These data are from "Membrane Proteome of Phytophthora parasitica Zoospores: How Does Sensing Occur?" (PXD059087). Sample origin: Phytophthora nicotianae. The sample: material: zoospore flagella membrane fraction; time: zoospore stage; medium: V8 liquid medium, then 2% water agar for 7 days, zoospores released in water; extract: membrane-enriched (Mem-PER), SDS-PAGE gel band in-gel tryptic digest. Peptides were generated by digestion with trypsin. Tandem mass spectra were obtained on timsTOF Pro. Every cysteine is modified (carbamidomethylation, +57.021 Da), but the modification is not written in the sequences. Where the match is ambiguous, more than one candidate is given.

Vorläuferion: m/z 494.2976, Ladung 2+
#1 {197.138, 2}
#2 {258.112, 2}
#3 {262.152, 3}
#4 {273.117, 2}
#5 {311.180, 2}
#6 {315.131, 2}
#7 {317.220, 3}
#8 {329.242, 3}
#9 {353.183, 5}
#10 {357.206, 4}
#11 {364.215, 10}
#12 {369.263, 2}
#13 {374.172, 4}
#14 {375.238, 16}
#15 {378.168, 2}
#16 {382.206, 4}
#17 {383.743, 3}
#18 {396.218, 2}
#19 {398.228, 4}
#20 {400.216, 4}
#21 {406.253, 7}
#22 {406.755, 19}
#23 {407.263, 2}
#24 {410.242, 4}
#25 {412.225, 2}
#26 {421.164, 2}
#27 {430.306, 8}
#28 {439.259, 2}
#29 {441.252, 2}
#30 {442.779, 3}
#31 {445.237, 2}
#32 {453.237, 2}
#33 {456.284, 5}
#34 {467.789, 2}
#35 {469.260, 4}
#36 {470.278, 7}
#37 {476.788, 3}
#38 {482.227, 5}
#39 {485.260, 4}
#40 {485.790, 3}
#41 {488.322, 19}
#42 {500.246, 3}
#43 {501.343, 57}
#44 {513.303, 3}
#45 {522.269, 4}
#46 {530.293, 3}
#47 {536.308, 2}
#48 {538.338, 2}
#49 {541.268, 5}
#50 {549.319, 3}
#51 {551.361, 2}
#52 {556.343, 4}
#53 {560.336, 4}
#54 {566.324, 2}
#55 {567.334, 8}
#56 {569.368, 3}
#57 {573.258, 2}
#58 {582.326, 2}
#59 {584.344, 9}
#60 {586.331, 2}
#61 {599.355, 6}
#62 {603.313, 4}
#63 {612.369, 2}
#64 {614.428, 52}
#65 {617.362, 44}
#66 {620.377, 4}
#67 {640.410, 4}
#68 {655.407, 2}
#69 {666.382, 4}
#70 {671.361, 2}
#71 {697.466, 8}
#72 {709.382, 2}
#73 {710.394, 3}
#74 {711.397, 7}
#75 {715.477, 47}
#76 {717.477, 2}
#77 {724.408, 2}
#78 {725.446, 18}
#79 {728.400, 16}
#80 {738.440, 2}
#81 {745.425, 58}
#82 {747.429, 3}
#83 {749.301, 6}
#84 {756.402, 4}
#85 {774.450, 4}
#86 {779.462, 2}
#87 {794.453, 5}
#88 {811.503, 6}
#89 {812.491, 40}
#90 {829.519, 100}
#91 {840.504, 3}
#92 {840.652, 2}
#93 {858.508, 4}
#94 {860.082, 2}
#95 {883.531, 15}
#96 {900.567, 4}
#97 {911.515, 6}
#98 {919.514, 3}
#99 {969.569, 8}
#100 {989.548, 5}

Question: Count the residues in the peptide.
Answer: Residues: 10.

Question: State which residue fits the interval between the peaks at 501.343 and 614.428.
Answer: The spacing comes out at 113.085. That corresponds to leucine or isoleucine (L/I), residue mass 113.084.

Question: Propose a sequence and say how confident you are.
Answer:
- SANTLALAVK (prob. 0.99)

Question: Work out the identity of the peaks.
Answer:
317.220  y3 +AVK
430.306  y4 +L
501.343  y5 +A
614.428  y6 +L
715.477  y7 +T
829.519  y8 +N
900.567  y9 +A
374.172  b4
697.466  y7-18
811.503  y8-18
812.491  y8-17
406.755  y8-17(2+)
883.531  y9-17
541.268  b6-17
724.408  b8-18
485.790  parent-17(2+)

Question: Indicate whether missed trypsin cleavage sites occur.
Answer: None were missed.

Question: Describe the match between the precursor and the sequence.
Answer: The calculated value is m/z 494.2953, and the resulting error is +4.7 ppm.

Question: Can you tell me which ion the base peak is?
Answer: That peak, m/z 829.519, is y8: the last 8 residues (NTLALAVK), charge 1+.

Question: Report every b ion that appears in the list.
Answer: b4.